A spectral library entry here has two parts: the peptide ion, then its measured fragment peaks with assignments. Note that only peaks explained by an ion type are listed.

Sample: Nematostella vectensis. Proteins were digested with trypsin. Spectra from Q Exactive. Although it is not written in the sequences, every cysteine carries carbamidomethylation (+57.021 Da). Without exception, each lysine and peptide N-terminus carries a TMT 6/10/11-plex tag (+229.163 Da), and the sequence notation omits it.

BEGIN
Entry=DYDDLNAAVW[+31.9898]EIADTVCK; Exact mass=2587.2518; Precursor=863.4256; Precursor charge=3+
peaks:
143.117	0.037 internal AV-CO
171.112	0.048 internal AV
185.128	0.025 internal IA
186.087	0.041 internal NA
217.081	0.042 internal DT
228.133	0.066 internal LN
230.169	0.240 whole tag
270.107	0.041 internal ADT-H2O
288.118	0.037 internal ADT
318.143	0.155 internal VW[+31.9898]
320.123	0.070 internal W[+31.9898]E-CO
330.107	0.031 internal W[+31.9898]E-H2O
345.196	0.048 b1
348.117	0.333 internal W[+31.9898]E
376.274	0.302 y1
389.180	0.079 internal AVW[+31.9898]
447.186	0.134 internal VW[+31.9898]E
461.200	0.043 internal W[+31.9898]EI
508.258	0.030 b2
518.225	0.029 internal AVW[+31.9898]E
536.304	1.000 y2
623.285	0.131 b3
635.372	0.262 y3
736.419	0.255 y4
738.311	0.465 b4
833.439	0.057 y5-H2O
851.393	0.326 b5
851.448	0.193 y5
904.472	0.063 y6-H2O
922.482	0.329 y6
947.426	0.039 b6-H2O
965.437	0.587 b6
1008.480	0.039 a7
1018.464	0.033 b7-H2O
1035.568	0.072 y7
1036.475	0.874 b7
1079.517	0.026 a8
1089.498	0.025 b8-H2O
1090.485	0.041 b8-NH3
1107.511	0.634 b8
1164.609	0.025 y8
1189.557	0.026 b9-NH3
1206.579	0.225 b9
1424.647	0.029 b10
1553.688	0.041 b11
END
Reliability: 90%

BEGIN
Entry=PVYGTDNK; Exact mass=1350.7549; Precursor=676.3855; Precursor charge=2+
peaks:
136.075	0.021 Y immonium
230.169	1.000 whole tag
327.222	0.026 b1
376.274	0.139 y1
398.295	0.153 a2
426.290	0.207 b2
473.289	0.044 y2-NH3
490.317	0.291 y2
561.357	0.048 a3
589.353	0.078 b3
605.344	0.033 y3
646.374	0.029 b4
706.392	0.034 y4
747.421	0.016 b5
763.410	0.091 y5
862.449	0.074 b6
926.473	0.089 y6
1025.544	0.017 y7
END
Reliability: 99%

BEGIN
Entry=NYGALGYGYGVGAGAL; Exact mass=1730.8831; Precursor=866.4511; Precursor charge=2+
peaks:
132.102	0.132 y1
136.075	1.000 Y immonium
157.097	0.058 internal GV
186.087	0.160 internal GAG
193.096	0.104 internal YG-CO
200.102	0.057 internal AGA
203.138	0.101 y2
214.118	0.066 internal GVG
221.091	0.112 internal YG
230.169	0.322 whole tag
257.123	0.170 internal GAGA
260.160	0.037 y3
278.112	0.117 internal GYG
285.155	0.042 internal GVGA
344.212	0.114 b1
388.218	0.038 y5
507.275	0.071 b2
564.296	0.096 b3
607.339	0.075 a4
635.333	0.356 b4
720.421	0.060 a5
748.416	0.320 b5
805.437	0.562 b6
940.508	0.115 a7
968.501	0.338 b7
1025.522	0.637 b8
1160.591	0.106 a9
1188.585	0.133 b9
1245.606	0.334 b10
END
Reliability: 99%